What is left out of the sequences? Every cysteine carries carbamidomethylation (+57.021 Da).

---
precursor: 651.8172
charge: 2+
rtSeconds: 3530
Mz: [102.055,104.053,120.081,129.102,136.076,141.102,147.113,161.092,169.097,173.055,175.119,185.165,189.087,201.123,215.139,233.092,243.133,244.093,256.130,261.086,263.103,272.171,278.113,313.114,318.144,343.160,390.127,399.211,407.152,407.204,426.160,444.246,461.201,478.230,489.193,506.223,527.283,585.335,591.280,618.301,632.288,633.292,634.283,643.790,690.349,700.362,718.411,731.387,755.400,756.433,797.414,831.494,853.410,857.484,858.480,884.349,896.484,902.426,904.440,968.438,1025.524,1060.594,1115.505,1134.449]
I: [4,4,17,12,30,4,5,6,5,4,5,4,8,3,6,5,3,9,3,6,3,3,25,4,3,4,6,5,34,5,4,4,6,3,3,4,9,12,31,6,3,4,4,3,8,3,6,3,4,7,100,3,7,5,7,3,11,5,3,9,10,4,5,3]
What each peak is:
175.119 → y1 +R
272.171 → y2 +P
585.335 → y5 +AEL
700.362 → y6 +D
797.414 → y7 +P
399.211 → y7 2+
896.484 → y8 +V
1025.524 → y9 +E
278.113 → b2 +YN
407.152 → b3 +E
506.223 → b4 +V
261.086 → b2-NH3
390.127 → b3-NH3
489.193 → b4-NH3
478.230 → a4
215.139 → int EL-CO
243.133 → int EL
244.093 → int NE
343.160 → int NEV
102.055 → E immonium
136.076 → Y immonium
Peptide: YNEVPDAELPR
Match confidence: secure, 99%
Modified residues: none | Chemical formula: C57H87N15O20 | Precursor mass error: -4.1 ppm | Backbone bonds with an ion: 7 of 10 | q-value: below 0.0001 | Neutral mass: 1301.620 Da | Order taken from the database: Y1-N2, A7-L9
Looks chimeric with: TSFDYVPEM[Oxidation]AK [z=2] - y1 147.113, b2 189.087, y5 591.280, y6 690.349, y7 853.410, y8 968.438, y9 1115.505

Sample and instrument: Digestion of the proteins employed trypsin. The instrument in this experiment was Orbitrap Exploris 480; ions were fragmented by HCD.